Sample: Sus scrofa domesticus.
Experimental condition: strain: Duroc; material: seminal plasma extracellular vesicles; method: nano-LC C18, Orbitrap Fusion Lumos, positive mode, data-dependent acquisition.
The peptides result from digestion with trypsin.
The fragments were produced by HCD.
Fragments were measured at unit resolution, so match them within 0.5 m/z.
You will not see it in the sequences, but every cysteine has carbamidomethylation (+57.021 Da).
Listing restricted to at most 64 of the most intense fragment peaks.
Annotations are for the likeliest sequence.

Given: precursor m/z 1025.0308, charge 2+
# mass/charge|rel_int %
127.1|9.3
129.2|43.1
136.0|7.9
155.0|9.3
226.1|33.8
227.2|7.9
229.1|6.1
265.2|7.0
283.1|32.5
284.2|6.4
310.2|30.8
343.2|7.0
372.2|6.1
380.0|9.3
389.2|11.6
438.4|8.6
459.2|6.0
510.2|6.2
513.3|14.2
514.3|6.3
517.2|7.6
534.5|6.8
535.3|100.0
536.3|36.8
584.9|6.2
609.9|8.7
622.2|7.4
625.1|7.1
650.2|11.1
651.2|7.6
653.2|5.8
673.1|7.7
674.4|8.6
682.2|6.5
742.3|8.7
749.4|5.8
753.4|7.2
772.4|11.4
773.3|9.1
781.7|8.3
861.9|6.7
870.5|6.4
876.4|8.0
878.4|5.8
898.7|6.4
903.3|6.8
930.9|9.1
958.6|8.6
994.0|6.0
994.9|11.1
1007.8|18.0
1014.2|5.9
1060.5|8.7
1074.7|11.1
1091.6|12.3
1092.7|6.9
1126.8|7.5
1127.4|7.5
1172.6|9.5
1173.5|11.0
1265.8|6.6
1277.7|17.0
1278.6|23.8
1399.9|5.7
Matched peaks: [(310.2, "y2 +YK"), (438.4, "y3 +K"), (535.3, "y4 +P"), (650.2, "y5 +D"), (749.4, "y6 +V"), (1091.6, "y9 +TLQ"), (1277.7, "y10 +W"), (155.0, "b2 +GP"), (283.1, "b3 +K"), (513.3, "b5 +TE"), (772.4, "b7 +CV"), (958.6, "b8 +W"), (1172.6, "b10 +TL"), (870.5, "b15^2"), (129.2, "y1-H2O"), (517.2, "y4-H2O"), (265.2, "b3-H2O"), (127.1, "a2"), (136.0, "imm Y"), (514.3, "b5 M+1"), (536.3, "y4 M+1"), (1092.7, "y9 M+1")]
Rank 1: GPKTECVWTLQVDPKYK (0.99)
Modified residues: only the fixed ones
Formula: C93H145N23O27S
Calculated monoisotopic mass: 2048.0401 Da
Precursor mass error: +3.4 ppm
Bonds covered: 11 of 16
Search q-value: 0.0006
Measured neutral mass: 2048.047 Da
Order taken from the database: G1-P2, T4-E5, C6-V7, T9-L10, Y16-K17